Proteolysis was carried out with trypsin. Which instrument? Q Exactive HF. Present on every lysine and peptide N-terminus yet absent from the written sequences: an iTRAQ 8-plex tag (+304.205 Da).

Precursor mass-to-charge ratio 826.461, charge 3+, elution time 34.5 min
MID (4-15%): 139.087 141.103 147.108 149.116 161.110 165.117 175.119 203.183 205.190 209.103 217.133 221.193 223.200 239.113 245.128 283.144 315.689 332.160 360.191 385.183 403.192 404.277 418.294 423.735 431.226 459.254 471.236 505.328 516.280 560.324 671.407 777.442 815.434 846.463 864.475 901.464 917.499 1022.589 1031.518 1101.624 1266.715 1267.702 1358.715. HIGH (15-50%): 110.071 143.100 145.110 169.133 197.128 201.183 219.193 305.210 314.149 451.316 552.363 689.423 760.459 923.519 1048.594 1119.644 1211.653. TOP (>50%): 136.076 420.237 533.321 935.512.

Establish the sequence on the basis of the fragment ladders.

The precursor has m/z 826.461 and charge 3+, which gives a neutral mass of 2476.361 Da.

y-ion ladder, read starting at the C-terminus, from H2O plus a proton (19.018):
y1 451.316: +432.298 = K(+304.21)
y2 552.363: +101.047 = T
y3 689.423: +137.060 = H
y4 760.459: +71.036 = A
y5 923.519: +163.060 = Y
y6 1022.589: +99.070 = V
y7 1119.644: +97.055 = P
y8 1266.715: +147.071 = F
From the final y ion to the whole peptide (MH+): 1210.65 = a gap that this step does not resolve

In the b series, reading runs from the N-terminus and begins at a proton (1.007):
b1 420.237: +419.230 = D with the terminal +304.21
b2 533.321: +113.084 = L/I
b4 777.442: +244.121 = possibly F + P, or L/I + M
b5 864.475: +87.033 = S
b6 935.512: +71.037 = A
b7 1048.594: +113.082 = L/I
b8 1211.653: +163.059 = Y
b9 1358.715: +147.062 = F

From these steps alone: DL(244.121 Da)SALYFPVYAHTK. Leu and Ile weigh the same, so both are written L.

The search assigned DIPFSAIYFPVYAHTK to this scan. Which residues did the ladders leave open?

244.121: PF, 244.121 by calculation
Peptide mass: 2476.362 Da (calculated).

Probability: 99%
Ions assigned: imm H 110.071, imm Y 136.076, int. PV-CO 169.133, int. PV 197.128, int. AH 209.103, int. PF-CO 217.133, int. HT 239.113, int. PF 245.128, whole tag 305.210, int. PFS-H2O 314.149, int. PFS 332.160, int. PVY 360.191, b1+ 420.237, int. PVYA 431.226, y1+ 451.316, int. VYAH 471.236, a2+ 505.328, int. PFSAI 516.280, b2+ 533.321, y2+ 552.363, y7++ 560.324, y3-H2O+ 671.407, y3+ 689.423, y4+ 760.459, b4+ 777.442, b5-H2O+ 846.463, b5+ 864.475, b6-H2O+ 917.499, y5+ 923.519, b6+ 935.512, y6+ 1022.589, b7+ 1048.594, y7-H2O+ 1101.624, y7+ 1119.644, b8+ 1211.653, y8+ 1266.715, b9+ 1358.715